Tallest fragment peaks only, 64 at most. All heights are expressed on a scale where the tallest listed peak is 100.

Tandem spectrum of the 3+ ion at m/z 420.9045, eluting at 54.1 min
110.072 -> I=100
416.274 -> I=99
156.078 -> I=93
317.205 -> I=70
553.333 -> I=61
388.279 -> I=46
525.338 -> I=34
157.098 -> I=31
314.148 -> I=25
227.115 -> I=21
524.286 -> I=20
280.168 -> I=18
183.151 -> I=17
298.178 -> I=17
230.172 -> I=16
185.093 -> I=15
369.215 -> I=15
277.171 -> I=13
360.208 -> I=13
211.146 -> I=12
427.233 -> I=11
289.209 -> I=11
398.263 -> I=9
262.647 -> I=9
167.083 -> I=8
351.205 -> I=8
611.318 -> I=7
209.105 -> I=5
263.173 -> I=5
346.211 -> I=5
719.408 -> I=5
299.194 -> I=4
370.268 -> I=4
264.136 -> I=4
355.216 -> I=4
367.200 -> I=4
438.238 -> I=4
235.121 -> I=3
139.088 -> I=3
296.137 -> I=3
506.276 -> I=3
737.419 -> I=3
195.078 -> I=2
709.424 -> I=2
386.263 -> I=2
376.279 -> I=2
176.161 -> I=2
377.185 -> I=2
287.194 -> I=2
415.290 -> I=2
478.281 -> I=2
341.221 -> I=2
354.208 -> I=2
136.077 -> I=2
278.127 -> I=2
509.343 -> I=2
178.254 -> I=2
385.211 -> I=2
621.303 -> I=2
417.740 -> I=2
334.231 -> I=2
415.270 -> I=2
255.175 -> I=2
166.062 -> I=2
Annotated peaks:
Imm-H: 110.072
y1: 156.078
internal PS-CO: 157.098
internal PS-H2O: 167.083
internal PL-CO: 183.151
internal PS: 185.093
y2-H2O: 209.105
internal PL: 211.146
y2: 227.115
whole tag: 230.172
internal HP: 235.121
y5(2+): 262.647
b3(2+): 277.171
internal SPL-H2O: 280.168
a1: 289.209
y3-H2O: 296.137
internal SPL: 298.178
y3: 314.148
b1: 317.205
b5-H2O(2+): 360.208
b5(2+): 369.215
internal SPLS: 385.211
a2: 388.279
b2-H2O: 398.263
b2: 416.274
b6(2+): 417.740
y4: 427.233
y5-H2O: 506.276
y5: 524.286
a3: 525.338
b3: 553.333
y6: 611.318
a5: 709.424
b5-H2O: 719.408
b5: 737.419
Interpretation: (tmt)-SVHPSPLSAH [secure]
Mods: a TMT 6/10/11-plex tag on the N-terminus
Chemical formula: C53[13C]4H90N15[15N]O16
Calculated monoisotopic mass: 1259.6825 Da
Explained intensity: 91%
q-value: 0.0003
Measured neutral mass: 1259.692 Da
Termini: one end was not made by the enzyme

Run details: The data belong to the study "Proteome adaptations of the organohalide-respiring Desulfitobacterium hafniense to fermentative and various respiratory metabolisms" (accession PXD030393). Sample organism: Desulfitobacterium hafniense DCB-2. Sample conditions: strain: DCB-2; material: cells; extract: OFF-Gel peptide fraction; fraction: 10. Proteolysis was carried out with trypsin. Fragment spectra were generated by HCD and measured on Orbitrap Fusion Lumos.